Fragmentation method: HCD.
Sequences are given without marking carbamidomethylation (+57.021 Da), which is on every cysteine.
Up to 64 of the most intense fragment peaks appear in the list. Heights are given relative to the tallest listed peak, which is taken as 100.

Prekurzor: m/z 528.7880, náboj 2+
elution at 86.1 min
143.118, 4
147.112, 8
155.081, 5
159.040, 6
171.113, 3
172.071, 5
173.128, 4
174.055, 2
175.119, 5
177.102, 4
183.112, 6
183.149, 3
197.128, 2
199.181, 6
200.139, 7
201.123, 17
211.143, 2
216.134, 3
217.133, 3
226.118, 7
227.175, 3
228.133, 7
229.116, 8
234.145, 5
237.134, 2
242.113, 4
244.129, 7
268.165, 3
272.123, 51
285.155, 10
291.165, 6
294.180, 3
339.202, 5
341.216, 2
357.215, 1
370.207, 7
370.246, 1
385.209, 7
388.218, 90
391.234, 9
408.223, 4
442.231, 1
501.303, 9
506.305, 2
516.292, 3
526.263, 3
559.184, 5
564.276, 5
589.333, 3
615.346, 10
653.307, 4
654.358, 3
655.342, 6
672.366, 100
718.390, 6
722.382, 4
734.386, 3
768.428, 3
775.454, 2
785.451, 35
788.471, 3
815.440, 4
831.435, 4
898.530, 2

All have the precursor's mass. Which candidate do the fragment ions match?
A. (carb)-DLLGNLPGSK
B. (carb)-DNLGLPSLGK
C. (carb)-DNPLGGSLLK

A

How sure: confident
Identified fragments: 147.112 y1; 234.145 y2; 291.165 y3; 388.218 y4; 501.303 y5; 615.346 y6; 672.366 y7; 785.451 y8; 898.530 y9; 159.040 b1; 272.123 b2; 385.209 b3; 442.231 b4; 216.134 y2-H2O; 370.207 y4-H2O; 654.358 y7-H2O; 655.342 y7-NH3; 768.428 y8-NH3; 244.129 a2; 357.215 a3; 143.118 int(LG-CO); 155.081 int(PG); 171.113 int(LG); 172.071 int(GN); 183.149 int(LP-CO); 199.181 int(LL-CO); 200.139 int(NL-CO); 211.143 int(LP); 227.175 int(LL); 228.133 int(NL); 242.113 int(PGS); 268.165 int(LPG); 285.155 int(LGN)